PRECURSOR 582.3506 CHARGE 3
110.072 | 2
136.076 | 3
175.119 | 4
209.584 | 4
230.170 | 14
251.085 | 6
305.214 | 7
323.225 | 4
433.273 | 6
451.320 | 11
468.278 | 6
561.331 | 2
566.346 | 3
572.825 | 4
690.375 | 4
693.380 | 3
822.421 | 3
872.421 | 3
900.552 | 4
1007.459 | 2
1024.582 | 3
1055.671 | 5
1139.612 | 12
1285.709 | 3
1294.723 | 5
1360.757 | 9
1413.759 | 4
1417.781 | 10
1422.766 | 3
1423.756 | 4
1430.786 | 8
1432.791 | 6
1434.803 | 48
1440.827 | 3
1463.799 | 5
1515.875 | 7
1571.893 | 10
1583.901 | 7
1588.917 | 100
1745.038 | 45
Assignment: [TMTpro]-QQEGK[TMTpro]DK[TMTpro]
Est. probability: 0.90
Modifications: a TMTpro tag on the N-terminus, a TMTpro tag on K5 and a TMTpro tag on K7
Matched intensity: 22%
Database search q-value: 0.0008
Protein: Histone H1-like (LOC103053111, A0A9F2RDT6)
Residues: 111-117
Protein's organism: Python bivittatus
Order not shown by the fragments: G4-K5
Fragment matches: 305.214 whole tag; 433.273 b_1; 451.320 y_1; 561.331 b_2; 566.346 y_2; 690.375 b_3; 1055.671 y_4; 1294.723 b_6; 1745.038 prec

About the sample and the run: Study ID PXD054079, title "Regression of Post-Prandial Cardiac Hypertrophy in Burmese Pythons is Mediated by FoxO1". The origin of the sample is Python bivittatus. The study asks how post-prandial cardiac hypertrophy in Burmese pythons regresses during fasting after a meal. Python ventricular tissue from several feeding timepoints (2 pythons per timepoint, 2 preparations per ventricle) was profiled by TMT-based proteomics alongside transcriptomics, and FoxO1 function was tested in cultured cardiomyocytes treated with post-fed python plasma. Enzyme used for proteolysis: trypsin. Spectra from Q Exactive HF-X. Processing: isotope clusters collapsed and converted to charge 1; other peaks left as measured.